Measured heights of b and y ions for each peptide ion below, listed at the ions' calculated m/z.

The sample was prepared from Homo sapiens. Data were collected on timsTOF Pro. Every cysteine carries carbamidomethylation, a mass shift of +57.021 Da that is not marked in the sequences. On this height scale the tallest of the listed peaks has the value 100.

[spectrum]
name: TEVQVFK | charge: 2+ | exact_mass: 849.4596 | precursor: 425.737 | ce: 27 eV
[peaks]
231.098;20 <b2>,
294.181;55 <y2>,
393.250;36 <y3>,
458.225;12 <b4>,
521.308;21 <y4>,
620.377;100 <y5>,
749.419;44 <y6>

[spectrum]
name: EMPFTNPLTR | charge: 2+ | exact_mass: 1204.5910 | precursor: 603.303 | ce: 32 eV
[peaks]
276.167;64 <y2>,
486.303;35 <y4>,
600.346;69 <y5>,
701.394;100 <y6>,
848.462;51 <y7>,
945.515;6 <y8>

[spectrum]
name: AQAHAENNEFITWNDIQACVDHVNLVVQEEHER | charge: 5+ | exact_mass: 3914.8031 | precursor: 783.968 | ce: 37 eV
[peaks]
418.686;53 <b8²⁺>,
483.207;51 <b9²⁺>,
556.741;49 <b10²⁺>,
570.263;33 <y4>,
608.279;33 <b6>,
663.807;22 <b12²⁺>,
699.306;49 <y5>,
722.322;36 <b7>,
802.395;69 <y13²⁺>,
827.364;52 <y6>,
836.365;51 <b8>,
926.433;32 <y7>,
931.944;51 <y15²⁺>,
965.407;100 <b9>,
967.463;46 <y16²⁺>,
1025.501;10 <y8>,
1027.472;53 <b18²⁺>,
1031.492;29 <y17²⁺>,
1088.034;33 <y18²⁺>,
1112.476;44 <b10>,
1138.585;46 <y9>,
1145.548;47 <y19²⁺>,
1202.569;29 <y20²⁺>,
1252.628;32 <y10>,
1295.609;5 <y21²⁺>,
1346.133;73 <y22²⁺>

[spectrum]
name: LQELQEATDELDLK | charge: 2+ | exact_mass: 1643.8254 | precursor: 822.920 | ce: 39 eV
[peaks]
242.150;27 <b2>,
371.193;19 <b3>,
375.224;28 <y3>,
484.277;45 <b4>,
488.308;33 <y4>,
612.335;25 <b5>,
617.350;47 <y5>,
732.377;33 <y6>,
741.378;25 <b6>,
812.415;38 <b7>,
833.425;24 <y7>,
904.462;100 <y8>,
1033.505;15 <y9>,
1157.532;19 <b10>,
1161.563;55 <y10>,
1274.647;11 <y11>,
1385.643;7 <b12>,
1403.690;8 <y12>

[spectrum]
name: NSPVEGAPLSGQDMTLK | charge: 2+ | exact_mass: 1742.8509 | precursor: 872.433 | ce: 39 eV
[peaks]
299.135;60 <b3>,
492.285;45 <y4>,
527.246;62 <b5>,
584.267;38 <b6>,
607.312;64 <y5>,
655.305;62 <b7>,
735.371;18 <y6>,
752.357;58 <b8>,
792.392;43 <y7>,
865.441;67 <b9>,
879.424;29 <y8>,
992.508;60 <y9>,
1089.561;100 <y10>,
1160.598;8 <y11>,
1217.620;38 <y12>

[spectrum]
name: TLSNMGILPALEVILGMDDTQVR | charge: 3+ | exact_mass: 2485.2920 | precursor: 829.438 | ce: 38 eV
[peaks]
503.294;75 <y4>,
547.254;56 <b5>,
574.292;64 <y10²⁺>,
604.276;51 <b6>,
618.321;7 <y5>,
717.360;26 <b7>,
733.348;58 <y6>,
744.890;93 <y13²⁺>,
830.444;56 <b8>,
864.388;78 <y7>,
885.477;80 <y16²⁺>,
921.409;100 <y8>,
970.530;71 <y18²⁺>,
998.534;63 <b10>,
1034.494;62 <y9>,
1240.661;37 <b12>,
1339.729;31 <b13>

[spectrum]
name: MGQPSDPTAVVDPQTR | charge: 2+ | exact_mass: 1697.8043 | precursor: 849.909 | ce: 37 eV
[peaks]
317.128;100 <b3>,
501.213;32 <b5>,
501.278;54 <y4>,
616.240;90 <b6>,
616.305;58 <y5>,
715.373;65 <y6>,
814.442;77 <y7>,
885.377;62 <b9>,
885.479;42 <y8>,
984.445;35 <b10>,
1083.514;43 <b11>,
1083.579;71 <y10>,
1198.541;53 <b12>,
1198.606;38 <y11>,
1285.638;38 <y12>,
1382.691;30 <y13>